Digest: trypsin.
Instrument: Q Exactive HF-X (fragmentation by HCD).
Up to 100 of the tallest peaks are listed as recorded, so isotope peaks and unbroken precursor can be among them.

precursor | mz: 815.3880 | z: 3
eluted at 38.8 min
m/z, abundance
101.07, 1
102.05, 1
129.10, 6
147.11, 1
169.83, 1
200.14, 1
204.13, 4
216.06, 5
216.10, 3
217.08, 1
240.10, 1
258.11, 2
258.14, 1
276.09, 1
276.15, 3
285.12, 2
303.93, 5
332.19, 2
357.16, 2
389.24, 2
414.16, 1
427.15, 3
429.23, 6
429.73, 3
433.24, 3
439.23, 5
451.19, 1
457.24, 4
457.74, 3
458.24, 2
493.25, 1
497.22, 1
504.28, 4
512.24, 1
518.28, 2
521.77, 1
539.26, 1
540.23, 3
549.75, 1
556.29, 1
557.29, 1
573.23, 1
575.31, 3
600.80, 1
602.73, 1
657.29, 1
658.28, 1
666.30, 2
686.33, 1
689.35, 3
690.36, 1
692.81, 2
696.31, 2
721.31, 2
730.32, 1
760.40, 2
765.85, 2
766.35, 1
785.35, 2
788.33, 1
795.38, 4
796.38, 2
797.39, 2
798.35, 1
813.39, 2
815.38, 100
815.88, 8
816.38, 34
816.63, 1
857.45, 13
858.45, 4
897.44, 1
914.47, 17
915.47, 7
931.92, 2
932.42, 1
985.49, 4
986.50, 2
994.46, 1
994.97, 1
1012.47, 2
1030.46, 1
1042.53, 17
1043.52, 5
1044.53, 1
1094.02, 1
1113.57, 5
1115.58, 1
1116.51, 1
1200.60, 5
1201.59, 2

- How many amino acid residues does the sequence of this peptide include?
  A total of 25 residues.

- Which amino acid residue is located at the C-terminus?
  That is lysine (K).

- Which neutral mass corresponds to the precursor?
  The calculation (m/z − 1.00728) × 3 returns 2443.142 Da.

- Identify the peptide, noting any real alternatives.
  EQKAPC(cam)VSESQSAGAGPANAATQGK
Estimated probability: 99%
Close rivals: nothing close

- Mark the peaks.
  [(914.47, "y10"), (1042.53, "y12"), (857.45, "y9"), (915.47, "y10 iso1"), (129.10, "y1-H2O"), (429.23, "y9^2+"), (1200.60, "y14"), (439.23, "b4-H2O"), (1113.57, "y13"), (457.24, "b4"), (795.38, "b7-H2O"), (985.49, "y11"), (858.45, "y9 iso1"), (204.13, "y2"), (504.28, "y5"), (689.35, "y7"), (433.24, "y4"), (457.74, "y10^2+"), (429.73, "y9^2+ iso1"), (575.31, "y6"), (216.10, "SQ internal"), (458.24, "y10^2+ iso1"), (765.85, "b15^2+"), (760.40, "y8"), (357.16, "PC(cam)V internal"), (692.81, "b13-H2O^2+"), (986.50, "y11 iso1"), (813.39, "b7"), (258.11, "b2"), (332.19, "y3"), (696.31, "b6-H2O"), (796.38, "b7-H2O iso1"), (785.35, "b16-H2O^2+"), (721.31, "b14-H2O^2+"), (666.30, "b12^2+"), (101.07, "imm. Q"), (240.10, "b2-H2O"), (1116.51, "b10"), (994.97, "y21^2+ iso1"), (521.77, "y12^2+"), (657.29, "b12-H2O^2+"), (493.25, "y11^2+"), (102.05, "a1"), (766.35, "b15^2+ iso1"), (994.46, "y21^2+"), (897.44, "y10-NH3"), (1094.02, "y23^2+"), (147.11, "y1"), (690.36, "y7 iso1"), (730.32, "b14^2+"), (217.08, "SE internal"), (600.80, "y14^2+"), (549.75, "b10-H2O^2+")]

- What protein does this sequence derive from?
  PALM2-AKAP2 fusion protein (Pakap, O54931), residues 607 to 631.

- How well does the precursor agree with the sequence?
  +1.0 ppm, based on a calculated m/z of 815.3872.

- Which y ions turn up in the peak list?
  y1, y2, y3, y4, y5, y6, y7, y8, y9, y10, y11, y12, y13, y14, y21 and y23.

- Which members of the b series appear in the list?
  b2, b4, b7, b10, b12, b14 and b15.